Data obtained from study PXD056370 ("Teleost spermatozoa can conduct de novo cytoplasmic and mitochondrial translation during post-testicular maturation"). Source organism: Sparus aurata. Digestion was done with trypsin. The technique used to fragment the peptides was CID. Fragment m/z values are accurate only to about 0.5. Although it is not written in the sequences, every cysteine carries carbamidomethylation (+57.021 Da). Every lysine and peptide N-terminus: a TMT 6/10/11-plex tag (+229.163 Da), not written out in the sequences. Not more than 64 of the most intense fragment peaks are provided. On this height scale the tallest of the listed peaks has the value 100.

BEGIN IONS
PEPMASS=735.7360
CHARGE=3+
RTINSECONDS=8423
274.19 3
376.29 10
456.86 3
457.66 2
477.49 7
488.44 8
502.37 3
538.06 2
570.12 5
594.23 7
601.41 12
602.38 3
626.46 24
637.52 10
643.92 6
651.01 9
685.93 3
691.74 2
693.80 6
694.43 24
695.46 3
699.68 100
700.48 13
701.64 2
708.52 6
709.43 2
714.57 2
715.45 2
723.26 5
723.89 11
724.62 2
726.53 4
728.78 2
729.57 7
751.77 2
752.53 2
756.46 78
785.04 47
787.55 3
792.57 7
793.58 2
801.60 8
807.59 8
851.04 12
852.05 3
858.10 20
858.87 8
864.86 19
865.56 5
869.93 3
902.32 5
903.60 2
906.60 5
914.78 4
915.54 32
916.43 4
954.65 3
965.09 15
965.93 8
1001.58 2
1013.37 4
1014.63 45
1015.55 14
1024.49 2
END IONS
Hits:
* DLHLSLDDLFLGCTK: 99%
Formula: C93[13C]8H163N21[15N]2O29S
Share of listed intensity explained: 55%
Bonds covered: 8 of 14
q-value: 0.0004
Protein match: DnaJ homolog subfamily B member 13 (DNAJB13, A0A671X4B6)
Taxon: Sparus aurata
Neutral mass: 2204.186 Da
Order not shown by the fragments: D1-L4, S5-D8
Labelled peaks: 376.29 -> y1, 477.49 -> y2, 637.52 -> y3, 694.43 -> y4, 807.59 -> y5, 954.65 -> y6, 708.52 -> b4, 570.12 -> b8(2+), 626.46 -> b9(2+), 699.68 -> b10(2+), 756.46 -> b11(2+), 785.04 -> b12(2+), 864.86 -> b13(2+), 915.54 -> b14(2+), 695.46 -> y4 M+1, 709.43 -> b4 M+1